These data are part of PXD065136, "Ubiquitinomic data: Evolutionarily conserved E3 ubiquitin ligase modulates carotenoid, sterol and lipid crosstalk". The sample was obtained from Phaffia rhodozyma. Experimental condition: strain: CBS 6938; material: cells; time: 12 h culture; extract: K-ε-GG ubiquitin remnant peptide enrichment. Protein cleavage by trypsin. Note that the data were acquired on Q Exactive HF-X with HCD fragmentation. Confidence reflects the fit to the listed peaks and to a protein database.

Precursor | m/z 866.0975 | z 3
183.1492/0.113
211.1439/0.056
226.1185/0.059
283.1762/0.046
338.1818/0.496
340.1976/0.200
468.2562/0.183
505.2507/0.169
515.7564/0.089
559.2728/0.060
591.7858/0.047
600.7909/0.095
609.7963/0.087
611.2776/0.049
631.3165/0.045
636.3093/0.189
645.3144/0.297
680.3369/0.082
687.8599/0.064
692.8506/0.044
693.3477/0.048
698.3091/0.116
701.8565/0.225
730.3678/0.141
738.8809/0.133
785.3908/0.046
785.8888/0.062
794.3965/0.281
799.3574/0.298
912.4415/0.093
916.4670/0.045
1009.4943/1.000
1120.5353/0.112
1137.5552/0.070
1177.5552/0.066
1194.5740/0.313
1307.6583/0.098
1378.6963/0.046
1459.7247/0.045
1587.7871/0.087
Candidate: K(+114.04)PQPDVHNSTALGQPITSTGDYR
Certainty: 0.98
Modifications: a diglycine remnant of ubiquitin on K1 | Formula: C110H174N34O39 | Error: +1.1 ppm | Matched intensity: 93% | Protein match: Cytoplasm protein (A0A0F7SJK3) | Order taken from the database: K1-P2, P4-D5, V6-H7, T19-D21, Y22-R23
Ions assigned:
- 183.1492: internal PI-CO
- 211.1439: internal PI
- 226.1185: b3-NH3^2+
- 338.1818: y2
- 340.1976: b2
- 468.2562: b3
- 505.2507: y9^2+
- 515.7564: b8^2+
- 559.2728: b9^2+
- 600.7909: b10-H2O^2+
- 609.7963: b10^2+
- 611.2776: y5
- 636.3093: b11-H2O^2+
- 645.3144: b11^2+
- 680.3369: b5
- 692.8506: b12-H2O^2+
- 693.3477: b12-NH3^2+
- 698.3091: y6
- 701.8565: b12^2+
- 730.3678: b13^2+
- 785.3908: b14-H2O^2+
- 785.8888: b14-NH3^2+
- 794.3965: b14^2+
- 799.3574: y7
- 912.4415: y8
- 916.4670: b7
- 1009.4943: y9
- 1120.5353: y10-NH3
- 1137.5552: y10
- 1194.5740: y11
- 1307.6583: y12
- 1378.6963: y13
- 1459.7247: b13
- 1587.7871: b14